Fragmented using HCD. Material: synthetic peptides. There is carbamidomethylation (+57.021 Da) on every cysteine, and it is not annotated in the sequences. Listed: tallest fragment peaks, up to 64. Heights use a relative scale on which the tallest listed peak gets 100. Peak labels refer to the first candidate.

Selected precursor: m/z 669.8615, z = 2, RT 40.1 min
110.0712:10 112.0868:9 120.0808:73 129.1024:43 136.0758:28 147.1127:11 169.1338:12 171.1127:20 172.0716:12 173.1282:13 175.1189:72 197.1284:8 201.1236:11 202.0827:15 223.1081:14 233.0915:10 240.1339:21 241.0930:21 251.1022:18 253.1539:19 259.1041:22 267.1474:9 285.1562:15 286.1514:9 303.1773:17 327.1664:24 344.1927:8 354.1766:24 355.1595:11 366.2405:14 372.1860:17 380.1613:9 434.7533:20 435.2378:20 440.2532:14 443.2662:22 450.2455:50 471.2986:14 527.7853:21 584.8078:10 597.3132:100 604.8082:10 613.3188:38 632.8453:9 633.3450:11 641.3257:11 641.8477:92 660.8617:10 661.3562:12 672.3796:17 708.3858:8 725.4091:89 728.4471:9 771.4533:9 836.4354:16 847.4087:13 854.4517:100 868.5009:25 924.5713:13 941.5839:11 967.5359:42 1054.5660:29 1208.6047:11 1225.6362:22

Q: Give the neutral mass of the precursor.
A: By the relation M = (m/z − 1.00728) × 2, M is 1337.708 Da.

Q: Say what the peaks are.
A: y(1) at 175.12, y(2) at 303.18, y(3) at 450.25, y(4) at 597.31, y(5) at 725.41, y(6) at 854.45, y(7) at 967.54, y(8) at 1054.57, y(8)²⁺ at 527.79, y(9)²⁺ at 584.81, y(10) at 1225.64, y(10)²⁺ at 613.32, b(2) at 171.11, b(3) at 285.16, b(4) at 372.19, y(2)-NH3 at 286.15, y(5)-NH3 at 708.39, y(6)-H2O at 836.44, y(10)-NH3 at 1208.60, y(10)-NH3²⁺ at 604.81, b(3)-H2O at 267.15, b(4)-H2O at 354.18, b(4)-NH3 at 355.16, a(4) at 344.19, precursor-H2O²⁺ at 660.86, internal GN at 172.07, internal SL-CO at 173.13, internal SL at 201.12, internal NS at 202.08, internal GNS-H2O at 241.09, internal GNS at 259.10, imm. R-NH3 at 112.09, imm. F at 120.08

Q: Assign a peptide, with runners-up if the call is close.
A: IGNSLEKFFQR, probability 99%